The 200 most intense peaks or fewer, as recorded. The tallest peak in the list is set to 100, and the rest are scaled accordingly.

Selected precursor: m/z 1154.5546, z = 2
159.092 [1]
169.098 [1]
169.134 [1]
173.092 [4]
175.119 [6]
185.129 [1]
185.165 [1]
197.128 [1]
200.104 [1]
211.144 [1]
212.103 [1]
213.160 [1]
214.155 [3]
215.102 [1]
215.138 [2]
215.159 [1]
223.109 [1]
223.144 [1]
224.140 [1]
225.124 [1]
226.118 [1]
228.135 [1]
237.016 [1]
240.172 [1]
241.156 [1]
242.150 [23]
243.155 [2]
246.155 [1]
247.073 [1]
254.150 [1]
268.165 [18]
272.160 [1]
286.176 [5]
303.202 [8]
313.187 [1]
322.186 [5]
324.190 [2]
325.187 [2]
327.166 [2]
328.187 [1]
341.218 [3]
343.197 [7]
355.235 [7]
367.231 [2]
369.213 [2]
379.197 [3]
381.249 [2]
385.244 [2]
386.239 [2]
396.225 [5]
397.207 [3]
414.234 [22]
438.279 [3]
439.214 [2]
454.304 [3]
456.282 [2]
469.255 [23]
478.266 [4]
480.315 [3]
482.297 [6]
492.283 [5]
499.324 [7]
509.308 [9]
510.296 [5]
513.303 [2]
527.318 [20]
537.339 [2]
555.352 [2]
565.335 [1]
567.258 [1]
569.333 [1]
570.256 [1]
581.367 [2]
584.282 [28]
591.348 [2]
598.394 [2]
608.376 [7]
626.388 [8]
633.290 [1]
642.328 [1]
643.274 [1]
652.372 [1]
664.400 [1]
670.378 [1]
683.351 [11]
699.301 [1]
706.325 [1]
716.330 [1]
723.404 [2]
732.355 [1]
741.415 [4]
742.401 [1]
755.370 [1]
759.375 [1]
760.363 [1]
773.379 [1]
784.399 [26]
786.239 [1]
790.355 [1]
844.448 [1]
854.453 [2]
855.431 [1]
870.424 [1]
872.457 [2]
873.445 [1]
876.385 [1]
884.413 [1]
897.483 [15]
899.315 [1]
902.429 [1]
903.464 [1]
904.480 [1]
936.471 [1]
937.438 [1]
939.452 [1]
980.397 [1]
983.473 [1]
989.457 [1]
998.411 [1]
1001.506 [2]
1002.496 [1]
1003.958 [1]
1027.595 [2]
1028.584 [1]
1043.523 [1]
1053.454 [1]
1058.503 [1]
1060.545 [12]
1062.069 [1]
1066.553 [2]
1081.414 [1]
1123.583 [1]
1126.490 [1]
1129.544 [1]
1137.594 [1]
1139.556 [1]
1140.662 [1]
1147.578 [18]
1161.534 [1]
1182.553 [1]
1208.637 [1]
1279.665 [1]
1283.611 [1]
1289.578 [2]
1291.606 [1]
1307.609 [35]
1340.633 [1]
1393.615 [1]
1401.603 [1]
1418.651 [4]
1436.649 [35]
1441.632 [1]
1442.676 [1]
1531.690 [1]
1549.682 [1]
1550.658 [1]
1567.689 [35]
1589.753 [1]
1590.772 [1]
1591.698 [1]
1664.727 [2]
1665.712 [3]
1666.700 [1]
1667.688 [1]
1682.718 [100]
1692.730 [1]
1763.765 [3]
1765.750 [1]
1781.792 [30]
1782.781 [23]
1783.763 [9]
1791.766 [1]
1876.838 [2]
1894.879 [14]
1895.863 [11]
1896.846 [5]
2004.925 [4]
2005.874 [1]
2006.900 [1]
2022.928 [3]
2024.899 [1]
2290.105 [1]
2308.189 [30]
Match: ATLQLVDMEC(cam)SYLTVDFFR (prob. 99%)
Modifications: carbamidomethylation on C10
Molecular formula: C103H158N24O32S2
Intensity explained: 78%
Bond coverage: 17 of 18
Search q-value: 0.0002
Ion assignments:
173.092,b2
175.119,y1
185.165,internal LV-CO
197.128,internal TL-H2O
213.160,internal LV
214.155,internal LQ-CO
215.102,internal VD
215.138,internal TL
215.159,internal LQ-CO isotope
242.150,internal LQ
243.155,internal LQ isotope
247.073,internal DM
268.165,b3-H2O
286.176,b3
322.186,y2
325.187,internal TLQ-H2O
328.187,internal LVD
341.218,internal QLV
343.197,internal TLQ
355.235,internal LQL
386.239,a4
396.225,b4-H2O
397.207,b4-NH3
414.234,b4
454.304,internal LQLV
456.282,internal TLQL
469.255,y3
499.324,a5
509.308,b5-H2O
510.296,b5-NH3
527.318,b5
567.258,y4-NH3
584.282,y4
598.394,a6
608.376,b6-H2O
626.388,b6
683.351,y5
723.404,b7-H2O
741.415,b7
784.399,y6
855.431,b8-NH3
872.457,b8
897.483,y7
1001.506,b9
1043.523,y8-NH3
1060.545,y8
1147.578,y9
1161.534,b10
1307.609,y10
1393.615,b12-H2O
1418.651,y11-H2O
1436.649,y11
1549.682,y12-H2O
1550.658,y12-NH3
1567.689,y12
1682.718,y13
1763.765,y14-H2O
1781.792,y14
1782.781,y14 isotope
1894.879,y15
2004.925,y16-H2O
2022.928,y16

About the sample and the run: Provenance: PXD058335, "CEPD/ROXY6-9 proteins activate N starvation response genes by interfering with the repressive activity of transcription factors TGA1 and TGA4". Derived from Arabidopsis thaliana. Sample conditions: strain: Col-0; material: root; treatment: biotin 150 µM, 1 h; extract: streptavidin pull-down of biotinylated proteins. Digestion of the proteins employed trypsin. The data come from Q Exactive HF. Processing: isotope clusters collapsed and converted to charge 1; other peaks left as measured.